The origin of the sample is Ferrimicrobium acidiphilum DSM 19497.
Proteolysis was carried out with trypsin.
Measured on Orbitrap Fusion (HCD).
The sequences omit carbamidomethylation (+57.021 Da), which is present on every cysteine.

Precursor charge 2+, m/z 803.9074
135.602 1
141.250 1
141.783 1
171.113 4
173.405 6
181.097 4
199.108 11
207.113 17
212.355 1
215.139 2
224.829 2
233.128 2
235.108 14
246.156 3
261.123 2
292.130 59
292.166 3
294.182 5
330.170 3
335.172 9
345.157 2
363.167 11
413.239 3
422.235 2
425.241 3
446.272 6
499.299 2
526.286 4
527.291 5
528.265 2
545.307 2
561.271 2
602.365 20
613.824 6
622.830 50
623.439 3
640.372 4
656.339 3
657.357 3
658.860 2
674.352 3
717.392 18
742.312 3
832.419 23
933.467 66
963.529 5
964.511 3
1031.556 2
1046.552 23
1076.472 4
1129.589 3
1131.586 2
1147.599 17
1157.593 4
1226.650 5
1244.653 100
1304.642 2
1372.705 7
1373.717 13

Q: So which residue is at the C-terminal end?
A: Arginine, R.

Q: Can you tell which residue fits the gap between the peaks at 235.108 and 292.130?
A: The spacing of 57.022 matches glycine (G), whose residue mass is 57.021.

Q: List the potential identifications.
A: SFGAPTITN[+0.9840]DGVSIAR (confidence 99%)

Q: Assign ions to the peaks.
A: 1244.65 -> y12 | 933.47 -> y9 | 292.13 -> b3 | 622.83 -> y12^2+ | 1046.55 -> y10 | 832.42 -> y8 | 602.37 -> y6 | 717.39 -> y7 | 1147.60 -> y11 | 207.11 -> a2 | 235.11 -> b2 | 199.11 -> internal PT | 363.17 -> b4 | 335.17 -> a4 | 1372.71 -> y14 | 446.27 -> y4 | 613.82 -> y12-H2O^2+ | 1226.65 -> y12-H2O | 171.11 -> internal PT-CO | 181.10 -> internal PT-H2O | 413.24 -> internal PTIT | 246.16 -> y2 | 330.17 -> internal ITN[+0.9840] | 656.34 -> b7-H2O | 1129.59 -> y11-H2O | 674.35 -> b7 | 528.27 -> internal PTITN[+0.9840] | 561.27 -> b6 | 215.14 -> internal TI | 345.16 -> b4-H2O